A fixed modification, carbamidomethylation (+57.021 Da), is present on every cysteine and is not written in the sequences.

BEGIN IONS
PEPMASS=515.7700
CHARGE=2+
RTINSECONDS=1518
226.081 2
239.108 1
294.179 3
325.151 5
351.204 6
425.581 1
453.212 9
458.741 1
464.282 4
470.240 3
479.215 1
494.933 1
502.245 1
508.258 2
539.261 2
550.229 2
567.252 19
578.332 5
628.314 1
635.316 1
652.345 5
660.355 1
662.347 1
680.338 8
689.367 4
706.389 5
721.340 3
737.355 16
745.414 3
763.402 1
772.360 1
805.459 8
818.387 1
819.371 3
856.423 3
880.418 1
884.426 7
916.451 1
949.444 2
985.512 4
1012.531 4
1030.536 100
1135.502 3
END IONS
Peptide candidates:
- QD[Dehydrated]VQNLGFK [high, 85%]
- none of these [very low, 15%]
Formula: C46H71N13O14 | Monoisotopic mass: 1029.5243 Da | Precursor mass error: +1.1 ppm | Cleavages seen: 7 of 8 | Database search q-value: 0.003 | Protein's organism: Flavobacterium johnsoniae | Measured neutral mass: 1029.525 Da
Ion assignments:
- 1030.536: precursor
- 567.252: b5
- 737.355: b7
- 453.212: b4
- 680.338: b6
- 805.459: y7
- 884.426: b8
- 351.204: y3
- 578.332: y5
- 325.151: b3
- 706.389: y6
- 652.345: a6
- 689.367: y6-NH3
- 464.282: y4
- 294.179: y2
- 539.261: a5
- 550.229: b5-NH3
- 226.081: b2

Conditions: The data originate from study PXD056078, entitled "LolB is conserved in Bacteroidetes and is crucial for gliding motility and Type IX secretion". Sample organism: Flavobacterium johnsoniae. Protease used: trypsin. Spectrometer: timsTOF Pro.